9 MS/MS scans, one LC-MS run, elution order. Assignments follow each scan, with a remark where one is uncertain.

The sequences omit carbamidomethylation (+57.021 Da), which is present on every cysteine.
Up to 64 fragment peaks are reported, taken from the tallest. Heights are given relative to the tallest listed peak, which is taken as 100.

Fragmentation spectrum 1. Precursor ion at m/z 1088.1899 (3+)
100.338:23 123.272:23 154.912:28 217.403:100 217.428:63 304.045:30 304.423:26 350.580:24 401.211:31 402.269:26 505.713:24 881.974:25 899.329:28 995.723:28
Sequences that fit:
  GIETSVDIVEGM(+15.99)EFDKGYVSPYLVTDPER as its M+1 isotope (0.55)
Assigned peaks:
401.21 → b4

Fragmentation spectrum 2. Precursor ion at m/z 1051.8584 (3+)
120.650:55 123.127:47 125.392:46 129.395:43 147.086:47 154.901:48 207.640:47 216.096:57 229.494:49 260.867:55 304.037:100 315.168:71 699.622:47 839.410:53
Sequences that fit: no confident match

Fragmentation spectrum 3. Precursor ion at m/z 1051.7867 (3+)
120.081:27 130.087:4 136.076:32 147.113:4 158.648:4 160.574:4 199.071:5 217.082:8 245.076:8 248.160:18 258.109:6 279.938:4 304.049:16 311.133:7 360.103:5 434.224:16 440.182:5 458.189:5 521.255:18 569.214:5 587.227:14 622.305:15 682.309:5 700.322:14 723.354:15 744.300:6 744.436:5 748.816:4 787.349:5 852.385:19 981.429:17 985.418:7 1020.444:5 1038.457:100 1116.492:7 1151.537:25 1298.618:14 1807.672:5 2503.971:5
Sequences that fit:
  EAQEELSSEIDEDYSEFLGEETTSGETK as its M+1 isotope (0.99)
Formula: C131H198N30O60
Calculated monoisotopic mass: 3151.3365 Da
Backbone bonds with an ion: 16 of 27
Assigned peaks:
1038.46 → y10
136.08 → immonium Y
120.08 → immonium F
1151.54 → y11
852.39 → y8
248.16 → y2
521.26 → y5
981.43 → y9
434.22 → y4
723.35 → y7
622.31 → y6
700.32 → b6
1298.62 → y12
587.23 → b5
245.08 → DE internal
217.08 → SE internal
985.42 → b9-H2O
1116.49 → b10
311.13 → b3-H2O
258.11 → QE internal
440.18 → b4-H2O
360.10 → DED internal
569.21 → b5-H2O
458.19 → b4
1020.44 → y10-H2O
199.07 → SE-H2O internal
787.35 → b7
682.31 → b6-H2O
130.09 → y1-NH3
147.11 → y1

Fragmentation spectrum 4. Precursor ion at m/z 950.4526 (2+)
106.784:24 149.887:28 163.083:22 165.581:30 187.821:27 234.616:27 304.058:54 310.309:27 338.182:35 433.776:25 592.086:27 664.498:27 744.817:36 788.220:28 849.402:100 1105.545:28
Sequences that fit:
  IVFEYWPDPELGDYR as its M+1 isotope (0.55)
Assigned peaks:
849.40 → y7
338.18 → y2

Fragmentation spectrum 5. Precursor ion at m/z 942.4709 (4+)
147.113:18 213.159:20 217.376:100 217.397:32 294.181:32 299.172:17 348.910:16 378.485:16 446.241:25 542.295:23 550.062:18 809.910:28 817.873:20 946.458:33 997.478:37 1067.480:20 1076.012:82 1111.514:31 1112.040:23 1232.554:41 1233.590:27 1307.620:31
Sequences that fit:
  LANFLLEN(+0.98)GSDGVVLAGTTGESPTLTHQEEFELFK as its M+2 isotope (0.90)
Formula: C168H258N40O58
Calculated monoisotopic mass: 3763.8469 Da
Backbone bonds with an ion: 8 of 34
Assigned peaks:
1076.01 → y19^2+
946.46 → y16^2+
294.18 → y2
1307.62 → y10
809.91 → y13^2+
446.24 → b4
542.30 → b5-NH3
213.16 → VL internal
147.11 → y1
299.17 → b3

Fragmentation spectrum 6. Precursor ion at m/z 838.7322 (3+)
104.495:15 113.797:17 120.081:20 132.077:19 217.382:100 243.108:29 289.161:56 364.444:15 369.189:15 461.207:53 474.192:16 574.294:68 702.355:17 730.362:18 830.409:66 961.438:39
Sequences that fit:
  NQYGQEFNITLEVM(+15.99)QQLGDNR as its M+1 isotope (0.90)
Formula: C106H165N31O38S
Calculated monoisotopic mass: 2512.1653 Da
Backbone bonds with an ion: 6 of 20
Assigned peaks:
574.29 → y5
830.41 → y7
289.16 → y2
461.21 → y4
243.11 → b2
120.08 → immonium F
702.36 → y6

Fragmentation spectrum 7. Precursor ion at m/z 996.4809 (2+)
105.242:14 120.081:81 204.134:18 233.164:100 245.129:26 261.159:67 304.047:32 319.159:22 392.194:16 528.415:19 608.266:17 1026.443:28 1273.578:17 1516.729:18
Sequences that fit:
  FLSQPFFVAEAFTGMN(+0.98)GK (0.90)
Formula: C94H134N20O26S
Calculated monoisotopic mass: 1990.9499 Da
Precursor error: -1.3 ppm
Backbone bonds with an ion: 6 of 17
Assigned peaks:
233.16 → a2
120.08 → immonium F
261.16 → b2
1026.44 → y10
245.13 → PF internal
319.16 → y3
1516.73 → y14
204.13 → y2
608.27 → y6
392.19 → PFF internal

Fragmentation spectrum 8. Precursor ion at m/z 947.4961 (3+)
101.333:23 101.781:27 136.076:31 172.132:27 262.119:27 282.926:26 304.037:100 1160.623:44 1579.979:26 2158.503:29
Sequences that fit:
  FNFVNNTPIYILNEPLGSTCTILAK as its M+1 isotope (0.60)
Assigned peaks:
1160.62 → y11
136.08 → immonium Y
262.12 → b2

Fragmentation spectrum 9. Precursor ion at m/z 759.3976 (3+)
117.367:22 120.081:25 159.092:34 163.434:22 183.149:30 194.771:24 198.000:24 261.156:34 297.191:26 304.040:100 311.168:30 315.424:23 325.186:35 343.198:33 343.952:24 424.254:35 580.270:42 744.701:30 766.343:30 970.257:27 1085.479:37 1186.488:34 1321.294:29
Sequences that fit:
  VGATIPLPVGALTGDFWFGDNK as its M+1 isotope (0.60)
Assigned peaks:
580.27 → y5
1085.48 → y9
424.25 → b5-H2O
325.19 → PVGA internal
159.09 → immonium W
261.16 → y2
343.20 → GATI internal
766.34 → y6
311.17 → b4-H2O
120.08 → immonium F

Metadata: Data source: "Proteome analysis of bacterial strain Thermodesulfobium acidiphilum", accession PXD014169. The sample was sourced from Thermodesulfobium acidiphilum. Recorded for this sample: run type: fraction series; strain: 3127-1; material: cells; extract: tryptic peptides, SCX fractionated. Digested with trypsin. How were the spectra acquired? On Q Exactive, using HCD.